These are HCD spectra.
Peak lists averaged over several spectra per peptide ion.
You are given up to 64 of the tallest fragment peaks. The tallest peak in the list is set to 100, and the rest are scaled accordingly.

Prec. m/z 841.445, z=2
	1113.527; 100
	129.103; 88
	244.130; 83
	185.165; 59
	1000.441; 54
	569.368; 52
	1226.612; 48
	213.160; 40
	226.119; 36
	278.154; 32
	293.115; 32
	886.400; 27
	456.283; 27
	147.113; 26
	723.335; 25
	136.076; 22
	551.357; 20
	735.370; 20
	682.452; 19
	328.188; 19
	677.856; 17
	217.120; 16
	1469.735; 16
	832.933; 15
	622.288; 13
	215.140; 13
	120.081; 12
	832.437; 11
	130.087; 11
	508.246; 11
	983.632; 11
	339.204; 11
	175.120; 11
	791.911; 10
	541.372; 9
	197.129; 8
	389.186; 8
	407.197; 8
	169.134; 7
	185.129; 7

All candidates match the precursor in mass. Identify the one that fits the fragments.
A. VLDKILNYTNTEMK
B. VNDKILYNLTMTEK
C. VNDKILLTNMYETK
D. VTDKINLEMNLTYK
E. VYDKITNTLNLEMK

A - VLDKILNYTNTEMK. Matching the b and y ions to the spectrum gives 19 for A, 3 for B, 3 for C, 2 for D and 4 for E.

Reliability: 0.99
Assignments: 1113.527 = y9, 129.103 = y1-H2O, 244.130 = internal-DK, 185.165 = a2, 1000.441 = y8, 569.368 = b5, 1226.612 = y10, 213.160 = b2, 278.154 = y2, 886.400 = y7, 456.283 = b4, 147.113 = y1, 723.335 = y6, 136.076 = imm Y, 551.357 = b5-H2O, 735.370 = y12^2+, 682.452 = b6, 328.188 = b3, 677.856 = y11^2+, 1469.735 = y12, 832.933 = precursor-NH3^2+, 622.288 = y5, 832.437 = precursor-H2O^2+, 130.087 = y1-NH3, 508.246 = y4, 791.911 = y13^2+, 541.372 = a5, 389.186 = y3-H2O, 407.197 = y3